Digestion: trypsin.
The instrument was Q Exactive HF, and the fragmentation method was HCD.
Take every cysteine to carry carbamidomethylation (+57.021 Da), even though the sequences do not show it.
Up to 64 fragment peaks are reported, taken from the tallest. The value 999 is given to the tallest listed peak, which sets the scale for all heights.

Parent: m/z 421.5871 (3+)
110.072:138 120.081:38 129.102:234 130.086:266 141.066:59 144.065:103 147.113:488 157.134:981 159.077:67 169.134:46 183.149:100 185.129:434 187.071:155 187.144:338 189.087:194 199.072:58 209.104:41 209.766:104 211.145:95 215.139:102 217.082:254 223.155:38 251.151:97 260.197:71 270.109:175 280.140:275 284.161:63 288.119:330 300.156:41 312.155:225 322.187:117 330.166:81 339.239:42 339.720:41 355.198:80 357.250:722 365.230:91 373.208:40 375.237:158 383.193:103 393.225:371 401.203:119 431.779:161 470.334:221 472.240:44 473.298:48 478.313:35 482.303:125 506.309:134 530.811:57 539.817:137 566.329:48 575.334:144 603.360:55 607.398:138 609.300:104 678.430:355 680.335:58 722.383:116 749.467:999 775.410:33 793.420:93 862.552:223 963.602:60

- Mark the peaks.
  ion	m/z
y1	147.11
y2	260.20
y3	357.25
y4	470.33
y5	607.40
y6	678.43
y6²⁺	339.72
y7	749.47
y7²⁺	375.24
y8	862.55
y8²⁺	431.78
y9	963.60
y9²⁺	482.30
y10²⁺	539.82
y11²⁺	575.33
b2	185.13
b3	300.16
b4	401.20
b8	793.42
y1-H2O	129.10
y1-NH3	130.09
y3-H2O	339.24
y9-H2O²⁺	473.30
y10-H2O²⁺	530.81
y11-H2O²⁺	566.33
b4-H2O	383.19
b8-H2O	775.41
a2	157.13
a4	373.21
AD-CO internal	159.08
LP-CO internal	183.15
AD internal	187.07
TI-CO internal	187.14
DT-CO internal	189.09
DT-H2O internal	199.07
AH internal	209.10
LP internal	211.15
TI internal	215.14
DT internal	217.08
HL-CO internal	223.16
HL internal	251.15
ADT-H2O internal	270.11
AAH internal	280.14
ADT internal	288.12
DTI-H2O internal	312.16
AHL internal	322.19
DTI internal	330.17
IAAH internal	393.23
imm. H	110.07

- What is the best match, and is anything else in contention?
  1. LADTIAAHLPIK: near certain, 99%

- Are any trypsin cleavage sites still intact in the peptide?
  No.

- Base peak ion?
  m/z 749.467 is labelled y7, which refers to the last 7 residues (AAHLPIK), charge 1+.

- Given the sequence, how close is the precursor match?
  m/z calculated: 421.5871. Resulting error: 0.0 ppm.

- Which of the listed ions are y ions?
  y1, y2, y3, y4, y5, y6, y7, y8, y9, y10 and y11.